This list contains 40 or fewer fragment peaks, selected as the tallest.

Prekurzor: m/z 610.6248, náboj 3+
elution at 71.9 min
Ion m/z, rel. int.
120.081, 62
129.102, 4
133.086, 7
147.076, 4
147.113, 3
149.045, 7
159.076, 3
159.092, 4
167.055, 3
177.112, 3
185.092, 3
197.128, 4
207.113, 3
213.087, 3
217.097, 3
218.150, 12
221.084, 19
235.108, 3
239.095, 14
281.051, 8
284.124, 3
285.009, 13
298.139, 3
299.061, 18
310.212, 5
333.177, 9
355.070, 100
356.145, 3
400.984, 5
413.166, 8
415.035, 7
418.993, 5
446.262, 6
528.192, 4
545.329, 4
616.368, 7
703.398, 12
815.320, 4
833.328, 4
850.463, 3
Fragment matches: 147.11: y1, 218.15: y2, 333.18: y3, 446.26: y4, 545.33: y5, 616.37: y6, 703.40: y7, 850.46: y8, 213.09: b2, 284.12: b3, 413.17: b4, 528.19: b5, 833.33: b8, 129.10: y1-H2O, 815.32: b8-H2O, 185.09: a2, 298.14: int(PAE), 120.08: imm. F
Proposed peptide: DPAEDFGTFFSAVIDAK
Estimated probability: 99%
Mods: none | Monoisotopic mass: 1828.8519 Da | Precursor error: +0.3 ppm | Explained intensity: 39% | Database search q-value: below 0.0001 | From protein: Delta-1-pyrroline-5-carboxylate dehydrogenase, mitochondrial (Aldh4a1, Q8CHT0) | Precursor neutral mass: 1828.853 Da | Order taken from the database: D1-P2, F6-T8

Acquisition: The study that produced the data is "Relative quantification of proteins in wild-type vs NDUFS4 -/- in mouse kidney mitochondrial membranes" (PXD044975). Sample from Mus musculus. Conditions of this sample: material: kidney mitochondrial membranes; genotype: wild type; health: healthy; time: age 4-5 weeks. enzyme=trypsin. Mass spectrometer: Q Exactive HF. Fragmentation method: HCD.